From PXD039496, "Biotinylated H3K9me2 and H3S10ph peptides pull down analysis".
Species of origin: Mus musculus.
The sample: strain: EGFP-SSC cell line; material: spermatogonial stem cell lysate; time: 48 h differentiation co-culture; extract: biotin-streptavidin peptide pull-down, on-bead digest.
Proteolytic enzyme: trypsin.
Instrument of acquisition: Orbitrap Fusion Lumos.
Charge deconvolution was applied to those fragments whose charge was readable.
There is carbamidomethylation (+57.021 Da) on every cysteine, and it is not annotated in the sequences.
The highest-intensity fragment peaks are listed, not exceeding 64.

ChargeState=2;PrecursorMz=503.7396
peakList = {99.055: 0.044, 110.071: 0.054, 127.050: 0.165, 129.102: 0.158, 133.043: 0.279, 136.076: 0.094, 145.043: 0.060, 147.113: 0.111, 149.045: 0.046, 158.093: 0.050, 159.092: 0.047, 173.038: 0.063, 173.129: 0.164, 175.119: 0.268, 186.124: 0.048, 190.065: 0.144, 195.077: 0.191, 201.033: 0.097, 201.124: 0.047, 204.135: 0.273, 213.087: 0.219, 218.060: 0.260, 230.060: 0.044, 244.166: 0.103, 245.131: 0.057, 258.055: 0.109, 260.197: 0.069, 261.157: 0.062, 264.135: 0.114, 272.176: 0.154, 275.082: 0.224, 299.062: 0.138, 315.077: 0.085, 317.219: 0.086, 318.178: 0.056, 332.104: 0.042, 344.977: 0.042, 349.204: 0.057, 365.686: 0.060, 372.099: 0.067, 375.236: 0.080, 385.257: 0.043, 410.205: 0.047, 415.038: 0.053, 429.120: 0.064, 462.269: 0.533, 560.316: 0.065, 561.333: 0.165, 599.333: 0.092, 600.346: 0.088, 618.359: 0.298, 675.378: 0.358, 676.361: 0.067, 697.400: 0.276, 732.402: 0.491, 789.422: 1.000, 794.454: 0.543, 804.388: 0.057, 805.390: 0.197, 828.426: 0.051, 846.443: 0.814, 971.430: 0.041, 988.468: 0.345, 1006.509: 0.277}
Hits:
#1 CGGGGGVSSLR, 99%
Chemical formula: C38H67N15O15S | Calculated monoisotopic mass: 1005.4662 Da | Error: -1.5 ppm | Explained intensity: 51% | Bonds covered: 9 of 10 | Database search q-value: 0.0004 | Taxon: Homo sapiens | Measured neutral mass: 1005.465 Da | Order taken from the database: S9-L10
Fragment ions: y9 789.422; y10 846.443; y4 462.269; y8 732.402; y7 675.378; y6 618.359; a1 133.043; y1 175.119; b2 218.060; b3 275.082; y5 561.333; int SL-CO 173.129; a2 190.065; y6-H2O 600.346; y3 375.236; y10-H2O 828.426; y1-NH3 158.093; int SL 201.124; b4 332.104